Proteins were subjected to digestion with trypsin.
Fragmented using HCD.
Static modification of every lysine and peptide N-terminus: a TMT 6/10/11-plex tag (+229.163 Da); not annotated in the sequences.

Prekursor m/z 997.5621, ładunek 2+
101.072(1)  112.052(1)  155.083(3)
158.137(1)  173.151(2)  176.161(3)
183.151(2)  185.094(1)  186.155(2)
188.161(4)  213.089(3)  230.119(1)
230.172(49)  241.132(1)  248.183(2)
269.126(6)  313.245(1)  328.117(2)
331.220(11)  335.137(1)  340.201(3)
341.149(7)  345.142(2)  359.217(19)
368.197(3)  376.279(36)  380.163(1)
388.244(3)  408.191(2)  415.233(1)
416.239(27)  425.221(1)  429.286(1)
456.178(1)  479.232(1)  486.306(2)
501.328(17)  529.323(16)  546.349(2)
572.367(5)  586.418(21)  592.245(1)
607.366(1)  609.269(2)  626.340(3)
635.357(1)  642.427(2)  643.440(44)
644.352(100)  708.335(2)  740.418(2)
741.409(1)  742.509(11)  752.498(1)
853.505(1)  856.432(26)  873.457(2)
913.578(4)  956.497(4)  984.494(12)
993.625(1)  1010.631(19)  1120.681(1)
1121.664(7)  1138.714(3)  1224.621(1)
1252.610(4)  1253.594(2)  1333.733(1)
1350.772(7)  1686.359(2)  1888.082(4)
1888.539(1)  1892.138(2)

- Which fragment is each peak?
  y(1) = 376.28 | y(3) = 586.42 | y(4) = 643.44 | y(5) = 742.51 | y(7) = 913.58 | y(8) = 1010.63 | y(11) = 1350.77 | b(1) = 359.22 | b(2) = 416.24 | b(3) = 529.32 | b(4) = 644.35 | b(5) = 741.41 | b(6) = 856.43 | b(7) = 984.49 | b(10) = 1252.61 | y(9)-NH3 = 1121.66 | y(11)-NH3 = 1333.73 | b(4)-H2O = 626.34 | a(1) = 331.22 | a(2) = 388.24 | a(3) = 501.33 | a(7) = 956.50 | a(10) = 1224.62 | internal-PG = 155.08 | internal-DP-CO = 185.09 | internal-DP = 213.09 | internal-PGN = 269.13 | internal-DPD = 328.12 | internal-PDQ = 341.15 | internal-PGNV = 368.20 | internal-PGNVG = 425.22 | internal-DPDQ = 456.18 | internal-PDQPGN = 609.27 | Q immonium = 101.07 | tag ion = 230.17

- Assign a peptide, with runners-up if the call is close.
  EGIDPDQPGNVGPIK
How sure: 99%

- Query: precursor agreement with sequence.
  m/z (calc) = 997.5516; error = +10.5 ppm.

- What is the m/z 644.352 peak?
  The peak at m/z 644.352 is assigned to b(4), which represents the first 4 residues (EGID), charge 1+.